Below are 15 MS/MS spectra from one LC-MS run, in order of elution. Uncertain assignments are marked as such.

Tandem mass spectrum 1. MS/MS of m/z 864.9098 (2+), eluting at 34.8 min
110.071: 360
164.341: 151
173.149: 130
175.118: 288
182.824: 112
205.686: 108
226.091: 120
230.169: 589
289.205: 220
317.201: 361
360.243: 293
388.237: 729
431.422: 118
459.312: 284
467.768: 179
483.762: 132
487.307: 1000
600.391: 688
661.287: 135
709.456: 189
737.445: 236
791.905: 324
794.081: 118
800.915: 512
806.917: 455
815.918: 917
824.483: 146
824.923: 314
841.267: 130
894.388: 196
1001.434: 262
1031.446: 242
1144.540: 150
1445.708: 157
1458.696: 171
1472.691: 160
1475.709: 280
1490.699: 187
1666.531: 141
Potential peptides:
1. [TMT6plex]-SAVLHSQS[Phospho]SSSSSR (0.15)
2. [TMT6plex]-SAVLHSQSS[Phospho]SSSSR (0.15)
3. [TMT6plex]-SAVLHSQSSSSSS[Phospho]R (0.15)
4. [TMT6plex]-SAVLHSQSSS[Phospho]SSSR (0.15)
5. something else (0.40)
Identified fragments (first sequence):
110.071: 360 (immonium H)
164.341: 151 (unknown)
173.149: 130 (unknown)
175.118: 288 (y1)
182.824: 112 (unknown)
205.686: 108 (unknown)
226.091: 120 (unknown)
230.169: 589 (tag ion)
289.205: 220 (a1)
317.201: 361 (b1)
360.243: 293 (a2)
388.237: 729 (b2)
431.422: 118 (unknown)
459.312: 284 (a3)
467.768: 179 (b7-H2O++)
483.762: 132 (unknown)
487.307: 1000 (b3)
600.391: 688 (b4)
661.287: 135 (unknown)
709.456: 189 (a5)
737.445: 236 (b5)
791.905: 324 (unknown)
794.081: 118 (unknown)
800.915: 512 (unknown)
806.917: 455 (unknown)
815.918: 917 (parent-H3PO4++)
824.483: 146 (b6)
824.923: 314 (unknown)
841.267: 130 (unknown)
894.388: 196 (y9-H3PO4)
1001.434: 262 (unknown)
1031.446: 242 (y10-H3PO4)
1144.540: 150 (y11-H3PO4)
1445.708: 157 (unknown)
1458.696: 171 (unknown)
1472.691: 160 (unknown)
1475.709: 280 (unknown)
1490.699: 187 (unknown)
1666.531: 141 (unknown)

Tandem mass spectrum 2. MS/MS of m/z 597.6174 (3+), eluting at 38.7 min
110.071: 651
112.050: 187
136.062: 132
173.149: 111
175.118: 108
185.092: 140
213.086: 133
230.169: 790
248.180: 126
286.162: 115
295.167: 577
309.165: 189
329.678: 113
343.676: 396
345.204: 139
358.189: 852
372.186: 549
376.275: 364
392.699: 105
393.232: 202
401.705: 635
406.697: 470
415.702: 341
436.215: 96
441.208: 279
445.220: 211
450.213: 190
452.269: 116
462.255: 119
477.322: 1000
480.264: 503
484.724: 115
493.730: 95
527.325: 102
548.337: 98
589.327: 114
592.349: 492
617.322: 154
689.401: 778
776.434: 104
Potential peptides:
1. [TMT6plex]-YSHS[Phospho]GSSSPDTK[TMT6plex] (0.99)
Precursor error: +0.8 ppm
Identified fragments:
110.071: 651 (immonium H)
112.050: 187 (unknown)
136.062: 132 (unknown)
173.149: 111 (unknown)
175.118: 108 (unknown)
185.092: 140 (int SP)
213.086: 133 (int PD)
230.169: 790 (tag ion)
248.180: 126 (unknown)
286.162: 115 (unknown)
295.167: 577 (unknown)
309.165: 189 (b3++)
329.678: 113 (unknown)
343.676: 396 (b4-H3PO4++)
345.204: 139 (y4++)
358.189: 852 (unknown)
372.186: 549 (b5-H3PO4++)
376.275: 364 (y1)
392.699: 105 (unknown)
393.232: 202 (b1)
401.705: 635 (unknown)
406.697: 470 (unknown)
415.702: 341 (b6-H3PO4++)
436.215: 96 (unknown)
441.208: 279 (unknown)
445.220: 211 (unknown)
450.213: 190 (unknown)
452.269: 116 (a2)
462.255: 119 (b2-H2O)
477.322: 1000 (y2)
480.264: 503 (b2)
484.724: 115 (unknown)
493.730: 95 (unknown)
527.325: 102 (unknown)
548.337: 98 (unknown)
589.327: 114 (a3)
592.349: 492 (y3)
617.322: 154 (b3)
689.401: 778 (y4)
776.434: 104 (y5)

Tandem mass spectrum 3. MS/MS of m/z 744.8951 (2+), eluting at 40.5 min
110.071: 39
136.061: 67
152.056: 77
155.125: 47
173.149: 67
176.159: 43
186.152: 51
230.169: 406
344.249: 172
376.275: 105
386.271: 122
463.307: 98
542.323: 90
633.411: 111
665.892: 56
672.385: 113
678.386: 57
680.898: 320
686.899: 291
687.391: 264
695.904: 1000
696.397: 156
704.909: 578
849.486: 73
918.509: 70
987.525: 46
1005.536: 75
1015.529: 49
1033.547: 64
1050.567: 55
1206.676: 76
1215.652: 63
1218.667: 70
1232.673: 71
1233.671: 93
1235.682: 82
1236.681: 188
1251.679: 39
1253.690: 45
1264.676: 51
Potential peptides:
1. [TMT6plex]-RSS[Phospho]SEGLSK[TMT6plex] (0.80)
2. [TMT6plex]-RS[Phospho]SSEGLSK[TMT6plex] (0.10)
Identified fragments (first sequence):
110.071: 39 (unknown)
136.061: 67 (unknown)
152.056: 77 (unknown)
155.125: 47 (unknown)
173.149: 67 (unknown)
176.159: 43 (unknown)
186.152: 51 (unknown)
230.169: 406 (tag ion)
344.249: 172 (unknown)
376.275: 105 (y1)
386.271: 122 (b1)
463.307: 98 (y2)
542.323: 90 (b3-H3PO4)
633.411: 111 (y4)
665.892: 56 (unknown)
672.385: 113 (unknown)
678.386: 57 (unknown)
680.898: 320 (unknown)
686.899: 291 (unknown)
687.391: 264 (unknown)
695.904: 1000 (parent-H3PO4++)
696.397: 156 (unknown)
704.909: 578 (unknown)
849.486: 73 (y6)
918.509: 70 (y7-H3PO4)
987.525: 46 (unknown)
1005.536: 75 (y8-H3PO4)
1015.529: 49 (b8-H3PO4)
1033.547: 64 (unknown)
1050.567: 55 (unknown)
1206.676: 76 (unknown)
1215.652: 63 (unknown)
1218.667: 70 (unknown)
1232.673: 71 (unknown)
1233.671: 93 (unknown)
1235.682: 82 (unknown)
1236.681: 188 (unknown)
1251.679: 39 (unknown)
1253.690: 45 (unknown)
1264.676: 51 (unknown)

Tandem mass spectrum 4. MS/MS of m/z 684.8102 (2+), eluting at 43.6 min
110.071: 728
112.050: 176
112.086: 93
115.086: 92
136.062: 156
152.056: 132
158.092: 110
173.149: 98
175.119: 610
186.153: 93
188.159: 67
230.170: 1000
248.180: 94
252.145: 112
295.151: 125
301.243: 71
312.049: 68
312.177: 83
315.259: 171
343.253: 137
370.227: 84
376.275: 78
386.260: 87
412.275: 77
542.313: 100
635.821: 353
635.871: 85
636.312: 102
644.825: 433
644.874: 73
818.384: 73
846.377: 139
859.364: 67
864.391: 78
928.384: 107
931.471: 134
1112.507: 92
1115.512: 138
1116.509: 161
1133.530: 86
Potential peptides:
1. [TMT6plex]-IS[Phospho]NC[Carbamidomethyl]C[Carbamidomethyl]IHR (0.99)
Precursor error: +1.2 ppm
Identified fragments:
110.071: 728 (immonium H)
112.050: 176 (unknown)
112.086: 93 (immonium R-NH3)
115.086: 92 (unknown)
136.062: 156 (unknown)
152.056: 132 (unknown)
158.092: 110 (y1-NH3)
173.149: 98 (unknown)
175.119: 610 (y1)
186.153: 93 (unknown)
188.159: 67 (unknown)
230.170: 1000 (tag ion)
248.180: 94 (unknown)
252.145: 112 (unknown)
295.151: 125 (y2-NH3)
301.243: 71 (unknown)
312.049: 68 (unknown)
312.177: 83 (y2)
315.259: 171 (a1)
343.253: 137 (b1)
370.227: 84 (unknown)
376.275: 78 (unknown)
386.260: 87 (unknown)
412.275: 77 (b2-H3PO4)
542.313: 100 (unknown)
635.821: 353 (parent-H3PO4++)
635.871: 85 (unknown)
636.312: 102 (unknown)
644.825: 433 (unknown)
644.874: 73 (unknown)
818.384: 73 (unknown)
846.377: 139 (b5-H3PO4)
859.364: 67 (y6)
864.391: 78 (unknown)
928.384: 107 (y7-H3PO4)
931.471: 134 (unknown)
1112.507: 92 (unknown)
1115.512: 138 (unknown)
1116.509: 161 (unknown)
1133.530: 86 (unknown)

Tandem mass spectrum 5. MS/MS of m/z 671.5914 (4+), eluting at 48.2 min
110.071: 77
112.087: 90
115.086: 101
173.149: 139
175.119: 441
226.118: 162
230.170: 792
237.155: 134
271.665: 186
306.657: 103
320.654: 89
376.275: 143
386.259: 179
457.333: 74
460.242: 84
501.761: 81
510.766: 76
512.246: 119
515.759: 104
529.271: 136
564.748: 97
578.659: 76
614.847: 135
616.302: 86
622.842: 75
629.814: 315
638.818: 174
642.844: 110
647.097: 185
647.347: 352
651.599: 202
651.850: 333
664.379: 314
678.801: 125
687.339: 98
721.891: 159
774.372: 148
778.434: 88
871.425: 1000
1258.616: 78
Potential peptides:
1. [TMT6plex]-SRS[Phospho]GSSQELDVK[TMT6plex]PSASPQER (0.75)
2. [TMT6plex]-S[Phospho]RSGSSQELDVK[TMT6plex]PSASPQER (0.10)
3. [TMT6plex]-SRSGS[Phospho]SQELDVK[TMT6plex]PSASPQER (0.05)
4. [TMT6plex]-SRSGSS[Phospho]QELDVK[TMT6plex]PSASPQER (0.05)
Identified fragments (first sequence):
110.071: 77 (unknown)
112.087: 90 (immonium R-NH3)
115.086: 101 (unknown)
173.149: 139 (unknown)
175.119: 441 (y1)
226.118: 162 (int PQ)
230.170: 792 (tag ion)
237.155: 134 (b2++)
271.665: 186 (b3-H3PO4++)
306.657: 103 (unknown)
320.654: 89 (b3++)
376.275: 143 (unknown)
386.259: 179 (unknown)
457.333: 74 (int VK[TMT6plex])
460.242: 84 (unknown)
501.761: 81 (unknown)
510.766: 76 (unknown)
512.246: 119 (y4-NH3)
515.759: 104 (b8-H3PO4++)
529.271: 136 (y4)
564.748: 97 (b8++)
578.659: 76 (unknown)
614.847: 135 (y9++)
616.302: 86 (y5)
622.842: 75 (unknown)
629.814: 315 (b10-H3PO4++)
638.818: 174 (unknown)
642.844: 110 (unknown)
647.097: 185 (parent-H3PO4++++)
647.347: 352 (parent-H3PO4++++ 13C)
651.599: 202 (unknown)
651.850: 333 (unknown)
664.379: 314 (y10++)
678.801: 125 (b10++)
687.339: 98 (y6)
721.891: 159 (y11++)
774.372: 148 (y7)
778.434: 88 (y12++)
871.425: 1000 (y8)
1258.616: 78 (b10-H3PO4)

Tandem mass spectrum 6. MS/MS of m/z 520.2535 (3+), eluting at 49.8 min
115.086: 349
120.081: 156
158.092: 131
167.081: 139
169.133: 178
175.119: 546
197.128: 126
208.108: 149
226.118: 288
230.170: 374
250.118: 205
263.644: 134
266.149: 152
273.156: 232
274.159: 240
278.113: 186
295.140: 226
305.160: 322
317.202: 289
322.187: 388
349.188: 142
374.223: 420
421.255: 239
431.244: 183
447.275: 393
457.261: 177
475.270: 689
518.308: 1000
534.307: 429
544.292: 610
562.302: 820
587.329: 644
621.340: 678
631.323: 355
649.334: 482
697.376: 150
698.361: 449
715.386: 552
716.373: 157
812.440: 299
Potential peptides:
1. [TMT6plex]-SGTSSPQS[Phospho]PVFR (0.99)
Precursor error: -0.3 ppm
Identified fragments:
115.086: 349 (unknown)
120.081: 156 (immonium F)
158.092: 131 (y1-NH3)
167.081: 139 (unknown)
169.133: 178 (int PV-CO)
175.119: 546 (y1)
197.128: 126 (int PV)
208.108: 149 (unknown)
226.118: 288 (int PQ)
230.170: 374 (tag ion)
250.118: 205 (unknown)
263.644: 134 (unknown)
266.149: 152 (unknown)
273.156: 232 (unknown)
274.159: 240 (unknown)
278.113: 186 (unknown)
295.140: 226 (unknown)
305.160: 322 (y2-NH3)
317.202: 289 (b1)
322.187: 388 (y2)
349.188: 142 (unknown)
374.223: 420 (b2)
421.255: 239 (y3)
431.244: 183 (unknown)
447.275: 393 (a3)
457.261: 177 (b3-H2O)
475.270: 689 (b3)
518.308: 1000 (y4)
534.307: 429 (a4)
544.292: 610 (b4-H2O)
562.302: 820 (b4)
587.329: 644 (y5-H3PO4)
621.340: 678 (a5)
631.323: 355 (b5-H2O)
649.334: 482 (b5)
697.376: 150 (unknown)
698.361: 449 (unknown)
715.386: 552 (y6-H3PO4)
716.373: 157 (unknown)
812.440: 299 (y7-H3PO4)

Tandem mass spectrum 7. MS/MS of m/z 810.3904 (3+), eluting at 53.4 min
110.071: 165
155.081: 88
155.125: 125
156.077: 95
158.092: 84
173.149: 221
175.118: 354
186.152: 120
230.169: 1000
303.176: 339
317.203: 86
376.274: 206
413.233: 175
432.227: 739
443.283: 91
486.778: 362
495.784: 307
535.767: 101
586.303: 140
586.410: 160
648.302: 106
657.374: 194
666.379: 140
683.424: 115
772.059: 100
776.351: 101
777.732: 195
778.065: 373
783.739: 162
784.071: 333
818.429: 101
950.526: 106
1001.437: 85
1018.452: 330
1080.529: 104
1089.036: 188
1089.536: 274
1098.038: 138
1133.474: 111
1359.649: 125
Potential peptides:
1. [TMT6plex]-GGS[Phospho]SK[TMT6plex]DLLDNQSQEEQR (0.80)
2. [TMT6plex]-GGSS[Phospho]K[TMT6plex]DLLDNQSQEEQR (0.10)
Identified fragments (first sequence):
110.071: 165 (unknown)
155.081: 88 (unknown)
155.125: 125 (unknown)
156.077: 95 (unknown)
158.092: 84 (y1-NH3)
173.149: 221 (unknown)
175.118: 354 (y1)
186.152: 120 (unknown)
230.169: 1000 (tag ion)
303.176: 339 (y2)
317.203: 86 (unknown)
376.274: 206 (unknown)
413.233: 175 (b3-H3PO4)
432.227: 739 (unknown)
443.283: 91 (unknown)
486.778: 362 (b6-H3PO4++)
495.784: 307 (unknown)
535.767: 101 (b6++)
586.303: 140 (unknown)
586.410: 160 (unknown)
648.302: 106 (unknown)
657.374: 194 (b9-H3PO4++)
666.379: 140 (unknown)
683.424: 115 (unknown)
772.059: 100 (unknown)
776.351: 101 (y6)
777.732: 195 (parent-H3PO4+++)
778.065: 373 (parent-H3PO4+++ 13C)
783.739: 162 (unknown)
784.071: 333 (unknown)
818.429: 101 (unknown)
950.526: 106 (unknown)
1001.437: 85 (unknown)
1018.452: 330 (y8)
1080.529: 104 (unknown)
1089.036: 188 (unknown)
1089.536: 274 (unknown)
1098.038: 138 (unknown)
1133.474: 111 (y9)
1359.649: 125 (y11)

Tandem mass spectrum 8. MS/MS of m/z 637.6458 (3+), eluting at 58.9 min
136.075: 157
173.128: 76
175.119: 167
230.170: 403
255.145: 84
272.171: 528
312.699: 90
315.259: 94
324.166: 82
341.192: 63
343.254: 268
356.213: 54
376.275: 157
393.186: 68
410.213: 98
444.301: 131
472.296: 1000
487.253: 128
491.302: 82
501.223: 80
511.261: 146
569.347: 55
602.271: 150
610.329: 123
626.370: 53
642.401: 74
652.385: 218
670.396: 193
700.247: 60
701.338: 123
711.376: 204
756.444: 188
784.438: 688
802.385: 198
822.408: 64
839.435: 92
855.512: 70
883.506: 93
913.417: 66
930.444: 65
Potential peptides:
1. [TMT6plex]-LEPTNVQTVTC[Carbamidomethyl]S[Phospho]PR (0.99)
Precursor error: -0.8 ppm
Identified fragments:
136.075: 157 (unknown)
173.128: 76 (unknown)
175.119: 167 (y1)
230.170: 403 (tag ion)
255.145: 84 (y2-NH3)
272.171: 528 (y2)
312.699: 90 (unknown)
315.259: 94 (a1)
324.166: 82 (unknown)
341.192: 63 (y3-H3PO4)
343.254: 268 (b1)
356.213: 54 (unknown)
376.275: 157 (unknown)
393.186: 68 (unknown)
410.213: 98 (unknown)
444.301: 131 (a2)
472.296: 1000 (b2)
487.253: 128 (unknown)
491.302: 82 (unknown)
501.223: 80 (y4-H3PO4)
511.261: 146 (unknown)
569.347: 55 (b3)
602.271: 150 (y5-H3PO4)
610.329: 123 (unknown)
626.370: 53 (unknown)
642.401: 74 (a4)
652.385: 218 (b4-H2O)
670.396: 193 (b4)
700.247: 60 (y5)
701.338: 123 (y6-H3PO4)
711.376: 204 (unknown)
756.444: 188 (a5)
784.438: 688 (b5)
802.385: 198 (y7-H3PO4)
822.408: 64 (unknown)
839.435: 92 (unknown)
855.512: 70 (a6)
883.506: 93 (b6)
913.417: 66 (unknown)
930.444: 65 (y8-H3PO4)

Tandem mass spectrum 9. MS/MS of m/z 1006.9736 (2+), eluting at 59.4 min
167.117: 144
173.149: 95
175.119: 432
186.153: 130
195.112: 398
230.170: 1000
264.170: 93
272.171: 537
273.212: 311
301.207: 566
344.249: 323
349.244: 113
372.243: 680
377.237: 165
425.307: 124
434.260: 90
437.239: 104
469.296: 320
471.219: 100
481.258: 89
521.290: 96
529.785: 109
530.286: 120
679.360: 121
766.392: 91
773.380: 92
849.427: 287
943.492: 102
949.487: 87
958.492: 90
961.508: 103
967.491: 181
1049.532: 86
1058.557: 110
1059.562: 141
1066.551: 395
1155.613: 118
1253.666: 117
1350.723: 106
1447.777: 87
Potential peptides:
1. [TMT6plex]-FGSTGST[Phospho]PPVSPTPSER (0.90)
Precursor error: -6.4 ppm
Identified fragments:
167.117: 144 (unknown)
173.149: 95 (unknown)
175.119: 432 (y1)
186.153: 130 (unknown)
195.112: 398 (unknown)
230.170: 1000 (tag ion)
264.170: 93 (unknown)
272.171: 537 (unknown)
273.212: 311 (unknown)
301.207: 566 (unknown)
344.249: 323 (unknown)
349.244: 113 (a1)
372.243: 680 (unknown)
377.237: 165 (b1)
425.307: 124 (unknown)
434.260: 90 (b2)
437.239: 104 (unknown)
469.296: 320 (unknown)
471.219: 100 (y4-NH3)
481.258: 89 (unknown)
521.290: 96 (b3)
529.785: 109 (unknown)
530.286: 120 (unknown)
679.360: 121 (b5)
766.392: 91 (b6)
773.380: 92 (y7)
849.427: 287 (b7-H3PO4)
943.492: 102 (unknown)
949.487: 87 (unknown)
958.492: 90 (unknown)
961.508: 103 (unknown)
967.491: 181 (unknown)
1049.532: 86 (y10-NH3)
1058.557: 110 (unknown)
1059.562: 141 (unknown)
1066.551: 395 (y10)
1155.613: 118 (unknown)
1253.666: 117 (unknown)
1350.723: 106 (unknown)
1447.777: 87 (unknown)

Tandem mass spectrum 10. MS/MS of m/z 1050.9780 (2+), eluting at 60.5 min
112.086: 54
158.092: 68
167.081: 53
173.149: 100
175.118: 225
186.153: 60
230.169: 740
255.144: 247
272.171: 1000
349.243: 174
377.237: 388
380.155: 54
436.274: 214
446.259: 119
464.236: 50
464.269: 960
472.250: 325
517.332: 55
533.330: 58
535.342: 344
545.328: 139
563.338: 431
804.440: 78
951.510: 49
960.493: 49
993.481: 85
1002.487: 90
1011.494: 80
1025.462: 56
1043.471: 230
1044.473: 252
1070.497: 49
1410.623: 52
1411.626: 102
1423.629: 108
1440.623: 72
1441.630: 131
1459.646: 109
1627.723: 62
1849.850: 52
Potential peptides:
1. [TMT6plex]-FSVPSGSS[Phospho]PGSQSDAEPR (0.75)
2. [TMT6plex]-FSVPSGS[Phospho]SPGSQSDAEPR (0.10)
Identified fragments (first sequence):
112.086: 54 (immonium R-NH3)
158.092: 68 (y1-NH3)
167.081: 53 (unknown)
173.149: 100 (unknown)
175.118: 225 (y1)
186.153: 60 (unknown)
230.169: 740 (tag ion)
255.144: 247 (y2-NH3)
272.171: 1000 (y2)
349.243: 174 (a1)
377.237: 388 (b1)
380.155: 54 (unknown)
436.274: 214 (a2)
446.259: 119 (b2-H2O)
464.236: 50 (unknown)
464.269: 960 (b2)
472.250: 325 (y4)
517.332: 55 (unknown)
533.330: 58 (unknown)
535.342: 344 (a3)
545.328: 139 (b3-H2O)
563.338: 431 (b3)
804.440: 78 (b6)
951.510: 49 (unknown)
960.493: 49 (b8-H3PO4)
993.481: 85 (unknown)
1002.487: 90 (unknown)
1011.494: 80 (unknown)
1025.462: 56 (y10-H2O)
1043.471: 230 (y10)
1044.473: 252 (y10 13C)
1070.497: 49 (unknown)
1410.623: 52 (unknown)
1411.626: 102 (unknown)
1423.629: 108 (unknown)
1440.623: 72 (y15-H3PO4)
1441.630: 131 (unknown)
1459.646: 109 (unknown)
1627.723: 62 (unknown)
1849.850: 52 (unknown)

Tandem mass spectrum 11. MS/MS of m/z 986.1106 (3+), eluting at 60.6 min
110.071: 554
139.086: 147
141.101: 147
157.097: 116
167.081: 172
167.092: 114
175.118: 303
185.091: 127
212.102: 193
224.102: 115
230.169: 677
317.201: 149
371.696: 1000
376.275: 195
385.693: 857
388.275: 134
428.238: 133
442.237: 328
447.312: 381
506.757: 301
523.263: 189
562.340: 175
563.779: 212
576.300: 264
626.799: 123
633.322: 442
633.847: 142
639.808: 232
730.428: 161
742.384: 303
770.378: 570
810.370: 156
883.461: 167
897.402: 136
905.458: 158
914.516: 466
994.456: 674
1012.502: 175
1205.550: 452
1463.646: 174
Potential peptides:
1. [TMT6plex]-SVC[Carbamidomethyl]GHLENTS[Phospho]VGNSPNPSSAENSFR (0.55)
2. [TMT6plex]-SVC[Carbamidomethyl]GHLENT[Phospho]SVGNSPNPSSAENSFR (0.30)
3. [TMT6plex]-SVC[Carbamidomethyl]GHLENTSVGNS[Phospho]PNPSSAENSFR (0.15)
Identified fragments (first sequence):
110.071: 554 (immonium H)
139.086: 147 (unknown)
141.101: 147 (unknown)
157.097: 116 (int VG)
167.081: 172 (int SP-H2O)
167.092: 114 (unknown)
175.118: 303 (y1)
185.091: 127 (int SP)
212.102: 193 (int PN)
224.102: 115 (unknown)
230.169: 677 (tag ion)
317.201: 149 (b1)
371.696: 1000 (unknown)
376.275: 195 (unknown)
385.693: 857 (b5++)
388.275: 134 (a2)
428.238: 133 (unknown)
442.237: 328 (b6++)
447.312: 381 (unknown)
506.757: 301 (b7++)
523.263: 189 (y4)
562.340: 175 (unknown)
563.779: 212 (b8++)
576.300: 264 (b3)
626.799: 123 (unknown)
633.322: 442 (b4)
633.847: 142 (unknown)
639.808: 232 (unknown)
730.428: 161 (unknown)
742.384: 303 (a5)
770.378: 570 (b5)
810.370: 156 (y7)
883.461: 167 (b6)
897.402: 136 (y8)
905.458: 158 (unknown)
914.516: 466 (unknown)
994.456: 674 (y9)
1012.502: 175 (b7)
1205.550: 452 (y11)
1463.646: 174 (y14)

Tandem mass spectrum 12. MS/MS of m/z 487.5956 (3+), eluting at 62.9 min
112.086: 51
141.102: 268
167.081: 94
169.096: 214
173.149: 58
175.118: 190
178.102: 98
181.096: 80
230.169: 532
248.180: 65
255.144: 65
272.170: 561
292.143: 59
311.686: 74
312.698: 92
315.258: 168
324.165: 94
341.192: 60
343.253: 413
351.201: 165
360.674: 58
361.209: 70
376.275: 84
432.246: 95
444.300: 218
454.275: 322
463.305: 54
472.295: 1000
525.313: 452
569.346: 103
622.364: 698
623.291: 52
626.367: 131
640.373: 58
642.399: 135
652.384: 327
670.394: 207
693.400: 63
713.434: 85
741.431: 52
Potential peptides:
1. [TMT6plex]-LEPTAPALS[Phospho]PR (0.99)
Precursor error: +0.7 ppm
Identified fragments:
112.086: 51 (immonium R-NH3)
141.102: 268 (int AP-CO)
167.081: 94 (unknown)
169.096: 214 (int AP)
173.149: 58 (unknown)
175.118: 190 (y1)
178.102: 98 (unknown)
181.096: 80 (unknown)
230.169: 532 (tag ion)
248.180: 65 (unknown)
255.144: 65 (y2-NH3)
272.170: 561 (y2)
292.143: 59 (unknown)
311.686: 74 (y6-H3PO4++)
312.698: 92 (unknown)
315.258: 168 (a1)
324.165: 94 (unknown)
341.192: 60 (y3-H3PO4)
343.253: 413 (b1)
351.201: 165 (unknown)
360.674: 58 (y6++)
361.209: 70 (unknown)
376.275: 84 (unknown)
432.246: 95 (unknown)
444.300: 218 (a2)
454.275: 322 (y4-H3PO4)
463.305: 54 (unknown)
472.295: 1000 (b2)
525.313: 452 (y5-H3PO4)
569.346: 103 (b3)
622.364: 698 (y6-H3PO4)
623.291: 52 (y5)
626.367: 131 (unknown)
640.373: 58 (unknown)
642.399: 135 (a4)
652.384: 327 (b4-H2O)
670.394: 207 (b4)
693.400: 63 (y7-H3PO4)
713.434: 85 (a5)
741.431: 52 (b5)

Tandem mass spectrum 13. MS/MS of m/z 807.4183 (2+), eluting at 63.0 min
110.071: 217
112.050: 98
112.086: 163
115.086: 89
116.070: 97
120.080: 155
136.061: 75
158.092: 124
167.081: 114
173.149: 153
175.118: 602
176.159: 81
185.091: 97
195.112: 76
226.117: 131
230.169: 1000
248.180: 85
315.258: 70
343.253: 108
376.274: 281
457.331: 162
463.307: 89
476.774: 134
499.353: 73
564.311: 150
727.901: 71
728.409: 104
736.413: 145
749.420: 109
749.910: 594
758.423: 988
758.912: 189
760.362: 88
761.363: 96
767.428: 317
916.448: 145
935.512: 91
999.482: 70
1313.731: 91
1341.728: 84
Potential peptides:
1. [TMT6plex]-IRTPS[Phospho]GEFLER (0.55)
2. [TMT6plex]-IRT[Phospho]PSGEFLER (0.40)
Identified fragments (first sequence):
110.071: 217 (unknown)
112.050: 98 (unknown)
112.086: 163 (immonium R-NH3)
115.086: 89 (unknown)
116.070: 97 (unknown)
120.080: 155 (immonium F)
136.061: 75 (unknown)
158.092: 124 (y1-NH3)
167.081: 114 (unknown)
173.149: 153 (unknown)
175.118: 602 (y1)
176.159: 81 (unknown)
185.091: 97 (unknown)
195.112: 76 (unknown)
226.117: 131 (unknown)
230.169: 1000 (tag ion)
248.180: 85 (unknown)
315.258: 70 (a1)
343.253: 108 (b1)
376.274: 281 (unknown)
457.331: 162 (unknown)
463.307: 89 (unknown)
476.774: 134 (b7-H3PO4++)
499.353: 73 (b2)
564.311: 150 (y4)
727.901: 71 (unknown)
728.409: 104 (unknown)
736.413: 145 (unknown)
749.420: 109 (unknown)
749.910: 594 (unknown)
758.423: 988 (parent-H3PO4++)
758.912: 189 (unknown)
760.362: 88 (unknown)
761.363: 96 (unknown)
767.428: 317 (unknown)
916.448: 145 (y8-H3PO4)
935.512: 91 (unknown)
999.482: 70 (unknown)
1313.731: 91 (unknown)
1341.728: 84 (b10-H3PO4)

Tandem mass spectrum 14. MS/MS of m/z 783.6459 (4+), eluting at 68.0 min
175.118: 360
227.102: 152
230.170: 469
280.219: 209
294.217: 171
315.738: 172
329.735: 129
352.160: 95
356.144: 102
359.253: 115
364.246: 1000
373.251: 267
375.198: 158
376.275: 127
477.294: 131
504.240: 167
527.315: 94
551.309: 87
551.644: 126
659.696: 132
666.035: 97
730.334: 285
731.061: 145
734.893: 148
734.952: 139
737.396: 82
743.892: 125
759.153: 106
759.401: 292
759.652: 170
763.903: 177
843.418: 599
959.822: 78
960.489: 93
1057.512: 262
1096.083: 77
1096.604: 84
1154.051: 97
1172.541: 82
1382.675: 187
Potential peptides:
1. [TMT6plex]-K[TMT6plex]AS[Phospho]PEAASTPRDPIDVDLPEEAER (0.98)
Precursor error: -1.4 ppm
Identified fragments:
175.118: 360 (y1)
227.102: 152 (int PE)
230.170: 469 (tag ion)
280.219: 209 (unknown)
294.217: 171 (b1++)
315.738: 172 (unknown)
329.735: 129 (b2++)
352.160: 95 (unknown)
356.144: 102 (int PEE)
359.253: 115 (unknown)
364.246: 1000 (b3-H3PO4++)
373.251: 267 (unknown)
375.198: 158 (y3)
376.275: 127 (unknown)
477.294: 131 (b5-H3PO4++)
504.240: 167 (y4)
527.315: 94 (unknown)
551.309: 87 (unknown)
551.644: 126 (unknown)
659.696: 132 (unknown)
666.035: 97 (unknown)
730.334: 285 (y6)
731.061: 145 (unknown)
734.893: 148 (unknown)
734.952: 139 (unknown)
737.396: 82 (unknown)
743.892: 125 (unknown)
759.153: 106 (parent-H3PO4++++)
759.401: 292 (parent-H3PO4++++ 13C)
759.652: 170 (parent-H3PO4++++ 13C2)
763.903: 177 (unknown)
843.418: 599 (y7)
959.822: 78 (unknown)
960.489: 93 (unknown)
1057.512: 262 (y9)
1096.083: 77 (b17-H3PO4++)
1096.604: 84 (unknown)
1154.051: 97 (y21++)
1172.541: 82 (y10)
1382.675: 187 (y12)

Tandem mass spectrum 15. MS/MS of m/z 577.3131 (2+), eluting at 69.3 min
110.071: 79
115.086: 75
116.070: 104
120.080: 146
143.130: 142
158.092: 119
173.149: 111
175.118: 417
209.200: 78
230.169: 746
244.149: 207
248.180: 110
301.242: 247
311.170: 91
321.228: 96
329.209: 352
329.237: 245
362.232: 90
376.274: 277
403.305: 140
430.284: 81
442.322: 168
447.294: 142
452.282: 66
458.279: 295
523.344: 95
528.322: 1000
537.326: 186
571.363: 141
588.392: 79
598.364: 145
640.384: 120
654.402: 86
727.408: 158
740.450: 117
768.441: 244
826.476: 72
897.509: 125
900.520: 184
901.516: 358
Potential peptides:
1. [TMT6plex]-VELS[Phospho]QLR (0.99)
Precursor error: +0.8 ppm
Identified fragments:
110.071: 79 (unknown)
115.086: 75 (unknown)
116.070: 104 (unknown)
120.080: 146 (unknown)
143.130: 142 (unknown)
158.092: 119 (y1-NH3)
173.149: 111 (unknown)
175.118: 417 (y1)
209.200: 78 (unknown)
230.169: 746 (tag ion)
244.149: 207 (unknown)
248.180: 110 (unknown)
301.242: 247 (a1)
311.170: 91 (unknown)
321.228: 96 (unknown)
329.209: 352 (unknown)
329.237: 245 (b1)
362.232: 90 (unknown)
376.274: 277 (unknown)
403.305: 140 (unknown)
430.284: 81 (a2)
442.322: 168 (unknown)
447.294: 142 (unknown)
452.282: 66 (unknown)
458.279: 295 (b2)
523.344: 95 (unknown)
528.322: 1000 (parent-H3PO4++)
537.326: 186 (unknown)
571.363: 141 (b3)
588.392: 79 (unknown)
598.364: 145 (y5-H3PO4)
640.384: 120 (b4-H3PO4)
654.402: 86 (unknown)
727.408: 158 (y6-H3PO4)
740.450: 117 (unknown)
768.441: 244 (b5-H3PO4)
826.476: 72 (unknown)
897.509: 125 (unknown)
900.520: 184 (unknown)
901.516: 358 (unknown)

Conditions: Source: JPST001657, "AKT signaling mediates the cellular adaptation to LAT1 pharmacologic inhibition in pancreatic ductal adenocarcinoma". The sample was obtained from Homo sapiens. Protein digestion was performed with trypsin. These spectra were measured on Q Exactive.